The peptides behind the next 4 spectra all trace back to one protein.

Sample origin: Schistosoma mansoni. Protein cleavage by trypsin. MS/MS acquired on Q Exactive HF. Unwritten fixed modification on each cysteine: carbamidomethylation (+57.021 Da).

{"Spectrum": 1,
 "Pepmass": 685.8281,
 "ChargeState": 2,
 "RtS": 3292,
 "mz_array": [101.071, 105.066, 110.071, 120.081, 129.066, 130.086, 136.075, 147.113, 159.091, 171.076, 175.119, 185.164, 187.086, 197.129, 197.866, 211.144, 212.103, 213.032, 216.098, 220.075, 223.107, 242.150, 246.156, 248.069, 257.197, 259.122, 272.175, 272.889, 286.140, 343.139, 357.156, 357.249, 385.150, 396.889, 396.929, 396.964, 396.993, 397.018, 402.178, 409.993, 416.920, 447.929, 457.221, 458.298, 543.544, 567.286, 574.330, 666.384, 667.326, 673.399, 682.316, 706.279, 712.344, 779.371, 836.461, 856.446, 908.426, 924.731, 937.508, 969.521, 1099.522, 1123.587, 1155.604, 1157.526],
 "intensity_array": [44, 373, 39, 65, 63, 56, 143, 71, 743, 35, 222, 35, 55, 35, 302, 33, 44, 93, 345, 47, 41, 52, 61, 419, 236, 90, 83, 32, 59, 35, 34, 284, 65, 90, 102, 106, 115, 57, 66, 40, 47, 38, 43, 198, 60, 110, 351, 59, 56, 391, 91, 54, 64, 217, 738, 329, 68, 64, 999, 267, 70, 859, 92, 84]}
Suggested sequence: SCWTYVSQLAR
Probability correct: 99%
Interpreted peaks: 175.119: y(1), 246.156: y(2), 574.330: y(5), 673.399: y(6), 836.461: y(7), 937.508: y(8), 1123.587: y(9), 248.069: b(2), 220.075: a(2), 242.150: internal QL, 101.071: imm Q, 136.075: imm Y, 159.091: imm W
Looks chimeric with: TNWLGDPETPLK (2+, m/z 685.85): 147.113: y(1), 216.098: b(2), 357.249: y(3), 402.178: b(3), 458.298: y(4), 969.521: y(9), 1155.604: y(10)

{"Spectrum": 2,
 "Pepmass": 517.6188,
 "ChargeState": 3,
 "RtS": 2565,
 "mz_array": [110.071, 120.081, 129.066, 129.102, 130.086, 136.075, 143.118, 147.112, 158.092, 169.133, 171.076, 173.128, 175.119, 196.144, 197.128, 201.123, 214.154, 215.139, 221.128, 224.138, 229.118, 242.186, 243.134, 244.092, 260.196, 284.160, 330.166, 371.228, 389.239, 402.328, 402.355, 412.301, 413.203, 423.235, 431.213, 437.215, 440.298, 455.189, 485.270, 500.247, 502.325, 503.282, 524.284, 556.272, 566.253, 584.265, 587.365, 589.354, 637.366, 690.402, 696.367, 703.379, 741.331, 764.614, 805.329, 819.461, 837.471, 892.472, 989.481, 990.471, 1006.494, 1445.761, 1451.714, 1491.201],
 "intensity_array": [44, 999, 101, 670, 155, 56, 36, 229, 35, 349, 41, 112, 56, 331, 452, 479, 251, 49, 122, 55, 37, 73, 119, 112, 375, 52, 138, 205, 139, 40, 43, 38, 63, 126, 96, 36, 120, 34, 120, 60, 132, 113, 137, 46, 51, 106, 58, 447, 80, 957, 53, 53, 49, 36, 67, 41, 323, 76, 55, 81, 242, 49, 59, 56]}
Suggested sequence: IKDQQTFTSIELK
Probability correct: 99%
Interpreted peaks: 147.112: y(1), 260.196: y(2), 389.239: y(3), 502.325: y(4), 589.354: y(5), 690.402: y(6), 837.471: y(7), 242.186: b(2), 485.270: b(4), 129.102: y(1)-H2O, 130.086: y(1)-NH3, 371.228: y(3)-H2O, 819.461: y(7)-H2O, 696.367: b(6)-H2O, 173.128: internal SI-CO, 201.123: internal SI, 215.139: internal IE-CO, 243.134: internal IE, 244.092: internal DQ, 330.166: internal SIE, 431.213: internal TSIE, 500.247: internal KDQQ, 120.081: imm F

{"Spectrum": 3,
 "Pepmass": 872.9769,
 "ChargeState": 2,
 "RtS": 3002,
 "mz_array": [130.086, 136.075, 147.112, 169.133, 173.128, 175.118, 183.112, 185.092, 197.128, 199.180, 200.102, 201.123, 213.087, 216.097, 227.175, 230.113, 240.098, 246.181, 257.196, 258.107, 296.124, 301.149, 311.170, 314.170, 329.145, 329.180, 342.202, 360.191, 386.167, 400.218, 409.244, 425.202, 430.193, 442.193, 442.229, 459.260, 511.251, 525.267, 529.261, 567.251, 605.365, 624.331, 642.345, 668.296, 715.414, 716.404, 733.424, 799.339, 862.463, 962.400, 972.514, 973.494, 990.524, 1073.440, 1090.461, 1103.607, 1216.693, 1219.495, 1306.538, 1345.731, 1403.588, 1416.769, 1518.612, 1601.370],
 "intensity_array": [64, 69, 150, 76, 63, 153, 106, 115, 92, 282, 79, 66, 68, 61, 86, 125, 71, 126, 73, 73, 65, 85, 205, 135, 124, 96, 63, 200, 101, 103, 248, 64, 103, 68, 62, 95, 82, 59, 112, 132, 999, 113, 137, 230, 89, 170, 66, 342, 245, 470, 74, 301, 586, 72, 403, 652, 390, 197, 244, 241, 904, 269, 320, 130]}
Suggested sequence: VTQAELIQEQPVYVK
Probability correct: 99%
Interpreted peaks: 147.112: y(1), 246.181: y(2), 409.244: y(3), 605.365: y(5), 733.424: y(6), 862.463: y(7), 990.524: y(8), 1103.607: y(9), 1216.693: y(10), 1345.731: y(11), 1416.769: y(12), 201.123: b(2), 329.180: b(3), 400.218: b(4), 529.261: b(5), 642.345: b(6), 130.086: y(1)-NH3, 972.514: y(8)-H2O, 973.494: y(8)-NH3, 183.112: b(2)-H2O, 311.170: b(3)-H2O, 511.251: b(5)-H2O, 624.331: b(6)-H2O, 173.128: a(2), 169.133: internal PV-CO, 197.128: internal PV, 200.102: internal QA, 230.113: internal TQ, 240.098: internal QE-H2O, 258.107: internal QE, 301.149: internal TQA, 314.170: internal AEL, 329.145: internal QAE, 360.191: internal PVY, 386.167: internal QEQ, 430.193: internal TQAE, 442.229: internal QAEL, 459.260: internal PVYV, 136.075: imm Y
Looks chimeric with: IIDPSEQYMTYNDR (2+, m/z 872.90): 175.118: y(1), 227.175: b(2), 342.202: b(3), 567.251: y(4), 668.296: y(5), 799.339: y(6), 962.400: y(7), 1090.461: y(8), 1219.495: y(9), 1306.538: y(10), 1403.588: y(11), 1518.612: y(12)

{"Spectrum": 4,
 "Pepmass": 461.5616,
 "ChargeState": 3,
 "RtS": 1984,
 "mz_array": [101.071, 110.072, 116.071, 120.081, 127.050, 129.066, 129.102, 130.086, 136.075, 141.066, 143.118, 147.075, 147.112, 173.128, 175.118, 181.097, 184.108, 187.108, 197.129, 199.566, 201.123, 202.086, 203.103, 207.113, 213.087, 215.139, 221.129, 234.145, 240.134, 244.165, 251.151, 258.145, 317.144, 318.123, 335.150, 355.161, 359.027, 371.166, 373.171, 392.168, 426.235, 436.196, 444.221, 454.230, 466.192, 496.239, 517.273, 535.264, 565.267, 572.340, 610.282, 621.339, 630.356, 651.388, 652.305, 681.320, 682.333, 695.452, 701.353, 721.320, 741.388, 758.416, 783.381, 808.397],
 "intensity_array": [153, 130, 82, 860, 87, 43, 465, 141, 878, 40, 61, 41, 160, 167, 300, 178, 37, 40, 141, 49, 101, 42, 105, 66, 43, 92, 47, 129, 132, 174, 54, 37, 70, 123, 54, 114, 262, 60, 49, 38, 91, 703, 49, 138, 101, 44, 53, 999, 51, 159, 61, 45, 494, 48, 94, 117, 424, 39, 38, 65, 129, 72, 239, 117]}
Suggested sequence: EKDVQTFVTCR
Probability correct: 99%
Interpreted peaks: 175.118: y(1), 335.150: y(2), 436.196: y(3), 535.264: y(4), 682.333: y(5), 783.381: y(6), 258.145: b(2), 373.171: b(3), 318.123: y(2)-NH3, 240.134: b(2)-H2O, 355.161: b(3)-H2O, 454.230: b(4)-H2O, 173.128: internal VT-CO, 201.123: internal VT, 101.071: imm Q, 120.081: imm F

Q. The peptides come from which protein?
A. SH3_10 domain-containing protein (A0A5K4F489).